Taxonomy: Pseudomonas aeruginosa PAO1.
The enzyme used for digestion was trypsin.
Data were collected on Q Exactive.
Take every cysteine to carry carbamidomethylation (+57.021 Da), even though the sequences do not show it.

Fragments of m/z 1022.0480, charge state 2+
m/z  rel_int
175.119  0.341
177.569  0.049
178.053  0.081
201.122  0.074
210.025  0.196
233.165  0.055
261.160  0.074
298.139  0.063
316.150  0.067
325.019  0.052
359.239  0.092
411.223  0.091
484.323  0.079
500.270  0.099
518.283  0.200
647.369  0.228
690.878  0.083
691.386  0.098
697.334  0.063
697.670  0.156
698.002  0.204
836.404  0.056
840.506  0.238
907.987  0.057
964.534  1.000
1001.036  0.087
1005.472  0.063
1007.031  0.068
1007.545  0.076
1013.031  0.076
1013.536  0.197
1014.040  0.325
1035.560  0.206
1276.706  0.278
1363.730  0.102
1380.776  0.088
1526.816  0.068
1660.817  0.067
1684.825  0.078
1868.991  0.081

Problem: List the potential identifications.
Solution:
* DLSLAYSPGVAEPVREIAR, probability 99%

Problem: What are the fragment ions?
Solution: y1 +R = 175.119; y3 +IA = 359.239; y7 = 840.506; y12 2+ = 647.369; y13 +S = 1380.776; y13 2+ = 690.878; y17 2+ = 907.987; y18 2+ +L = 964.534; b3 +DLS = 316.150; b5 +LA = 500.270; b16 = 1684.825; b18 +IA = 1868.991; y12-NH3 = 1276.706; y13-NH3 = 1363.730; y14-NH3 = 1526.816; b3-H2O = 298.139; b4-H2O = 411.223; a2 = 201.122; precursor-H2O 2+ = 1013.031; precursor-NH3 2+ = 1013.536; precursor-NH3 2+ isotope = 1014.040

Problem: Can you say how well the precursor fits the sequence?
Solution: Calc. m/z 1022.0471, error +0.9 ppm.

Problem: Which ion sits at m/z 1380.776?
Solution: mz=1380.776; ion=y13; description=the last 13 residues (SPGVAEPVREIAR), charge 1+

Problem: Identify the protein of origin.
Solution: NADP-dependent malic enzyme (PA5046, Q9HUD3), residues 33 to 51.

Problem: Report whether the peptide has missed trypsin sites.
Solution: 1 missed, following R15.